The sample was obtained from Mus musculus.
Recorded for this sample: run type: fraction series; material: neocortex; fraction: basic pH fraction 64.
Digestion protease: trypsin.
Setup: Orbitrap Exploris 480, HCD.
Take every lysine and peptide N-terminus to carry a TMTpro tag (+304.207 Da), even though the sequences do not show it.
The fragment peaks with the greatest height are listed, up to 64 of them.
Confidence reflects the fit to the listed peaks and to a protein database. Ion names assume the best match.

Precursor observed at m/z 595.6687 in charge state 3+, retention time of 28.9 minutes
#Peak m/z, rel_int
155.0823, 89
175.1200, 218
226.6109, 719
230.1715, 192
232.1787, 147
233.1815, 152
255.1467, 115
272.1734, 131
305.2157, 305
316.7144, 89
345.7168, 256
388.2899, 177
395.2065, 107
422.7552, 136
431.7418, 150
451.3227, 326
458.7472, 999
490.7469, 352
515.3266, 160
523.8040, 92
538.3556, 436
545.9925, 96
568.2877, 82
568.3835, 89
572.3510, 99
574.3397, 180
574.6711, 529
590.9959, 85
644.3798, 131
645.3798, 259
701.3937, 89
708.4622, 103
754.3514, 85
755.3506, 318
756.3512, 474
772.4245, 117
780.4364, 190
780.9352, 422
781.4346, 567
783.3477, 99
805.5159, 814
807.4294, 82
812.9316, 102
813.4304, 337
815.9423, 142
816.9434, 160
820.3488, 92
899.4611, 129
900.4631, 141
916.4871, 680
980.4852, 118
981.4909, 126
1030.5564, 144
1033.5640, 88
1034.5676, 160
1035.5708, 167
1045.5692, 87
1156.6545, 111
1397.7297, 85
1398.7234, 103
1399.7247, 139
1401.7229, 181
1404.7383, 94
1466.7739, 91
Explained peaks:
451.3227	y1
538.3556	y2
708.4622	y4
805.5159	y5
980.4852	b5
490.7469	b5^2+
572.3510	b2-17
701.3937	b3-17
916.4871	b5-64
574.3397	parent-64^3+
305.2157	tag ion
981.4909	b5 isotope
Call: RQEM(+15.99)DPGLSK (prob. 0.90)
Formula: C63[13C]14H131N17[15N]4O24S
Calculated mass: 1783.9748 Da
Mass error: +5.3 ppm
Matched intensity: 26%
Backbone bonds with an ion: 4 of 9
Taxon: Mus musculus
Precursor neutral mass: 1783.984 Da